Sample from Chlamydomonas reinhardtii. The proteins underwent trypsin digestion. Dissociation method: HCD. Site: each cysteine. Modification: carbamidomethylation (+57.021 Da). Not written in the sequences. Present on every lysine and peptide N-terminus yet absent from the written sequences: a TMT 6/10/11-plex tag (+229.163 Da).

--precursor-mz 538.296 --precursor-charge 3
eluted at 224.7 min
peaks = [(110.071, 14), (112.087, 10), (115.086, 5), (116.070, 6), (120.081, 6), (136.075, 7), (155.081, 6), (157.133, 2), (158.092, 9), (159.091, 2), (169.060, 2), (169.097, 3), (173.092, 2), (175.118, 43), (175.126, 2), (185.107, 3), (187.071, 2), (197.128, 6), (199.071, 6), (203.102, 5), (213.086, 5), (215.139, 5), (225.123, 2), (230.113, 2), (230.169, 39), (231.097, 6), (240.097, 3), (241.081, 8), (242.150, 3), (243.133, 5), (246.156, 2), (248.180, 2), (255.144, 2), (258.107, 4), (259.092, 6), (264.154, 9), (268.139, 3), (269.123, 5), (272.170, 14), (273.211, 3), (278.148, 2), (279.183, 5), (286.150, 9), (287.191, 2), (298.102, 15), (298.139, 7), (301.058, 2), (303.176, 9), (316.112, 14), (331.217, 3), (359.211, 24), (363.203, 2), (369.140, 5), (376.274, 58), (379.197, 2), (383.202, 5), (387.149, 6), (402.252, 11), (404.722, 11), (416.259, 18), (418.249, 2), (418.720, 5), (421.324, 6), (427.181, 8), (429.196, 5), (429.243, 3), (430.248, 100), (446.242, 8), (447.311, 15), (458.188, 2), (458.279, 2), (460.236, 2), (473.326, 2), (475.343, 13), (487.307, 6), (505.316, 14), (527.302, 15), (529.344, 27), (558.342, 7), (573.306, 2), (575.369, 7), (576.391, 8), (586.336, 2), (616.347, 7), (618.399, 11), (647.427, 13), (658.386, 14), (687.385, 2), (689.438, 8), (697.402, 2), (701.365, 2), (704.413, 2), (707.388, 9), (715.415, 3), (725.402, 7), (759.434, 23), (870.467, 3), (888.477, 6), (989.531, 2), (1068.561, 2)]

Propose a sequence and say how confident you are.
Q[Deamidated]APPTETEILQR
Conf.: 99%

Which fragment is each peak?
112.09,imm(R-NH3)
158.09,y1-NH3
175.12,y1
230.17,intact tag
286.15,y2-NH3
303.18,y2
331.22,a1
359.21,b1
402.25,a2
416.26,y3
429.20,internal-PTET
430.25,b2
527.30,b3
529.34,y4
658.39,y5
697.40,a5
707.39,b5-H2O
725.40,b5
759.43,y6
870.47,y7-H2O
888.48,y7
989.53,y8
1068.56,y9-H2O

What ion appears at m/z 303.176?
The annotation at m/z 303.176 is y2, which stands for the last 2 residues (QR), charge 1+.

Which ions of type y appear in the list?
y1, y2, y3, y4, y5, y6, y7 and y8.

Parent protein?
Cilia- and flagella-associated protein 45 (CFAP45, A8I9E8), residues 115 to 126.